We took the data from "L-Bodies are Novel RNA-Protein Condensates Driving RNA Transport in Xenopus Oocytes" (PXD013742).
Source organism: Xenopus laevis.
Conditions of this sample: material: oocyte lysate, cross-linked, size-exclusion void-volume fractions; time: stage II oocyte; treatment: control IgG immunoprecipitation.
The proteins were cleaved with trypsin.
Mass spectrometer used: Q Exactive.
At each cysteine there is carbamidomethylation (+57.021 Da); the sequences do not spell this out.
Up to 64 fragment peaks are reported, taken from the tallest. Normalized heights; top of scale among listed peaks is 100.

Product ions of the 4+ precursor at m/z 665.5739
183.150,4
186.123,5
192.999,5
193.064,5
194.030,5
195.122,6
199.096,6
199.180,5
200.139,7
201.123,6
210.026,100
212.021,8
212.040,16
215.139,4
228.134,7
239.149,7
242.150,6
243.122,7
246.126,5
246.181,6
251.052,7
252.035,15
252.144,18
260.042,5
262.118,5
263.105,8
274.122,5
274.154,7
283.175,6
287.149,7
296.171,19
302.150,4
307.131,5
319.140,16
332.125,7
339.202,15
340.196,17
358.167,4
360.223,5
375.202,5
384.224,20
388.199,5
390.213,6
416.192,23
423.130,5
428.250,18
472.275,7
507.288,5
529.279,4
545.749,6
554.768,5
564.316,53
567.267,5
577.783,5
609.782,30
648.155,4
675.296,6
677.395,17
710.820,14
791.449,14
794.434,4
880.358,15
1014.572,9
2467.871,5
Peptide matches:
  SIEM[Oxidation]HHEPLQMAFPGFNIGFNVK [highly likely]
Modified residues: oxidation on M4 | Chemical formula: C121H179N31O33S2 | Precursor mass error: -2.2 ppm | Cleavages seen: 12 of 22 | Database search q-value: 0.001 | Order not shown by the fragments: S1-I2, E3-E7, P8-L9, F13-F16, V22-K23
Fragment annotation: b2 (201.12), y2 (246.18), int FPG (302.15), int GFN (319.14), y6^2 (339.20), y3 (360.22), int FNI (375.20), int PGFN (416.19), y4 (507.29), int PGFNI (529.28), b9^2 (545.75), y5 (564.32), b10^2 (609.78), b11^2 (675.30), y6 (677.40), b12^2 (710.82), y7 (791.45), b7 (880.36)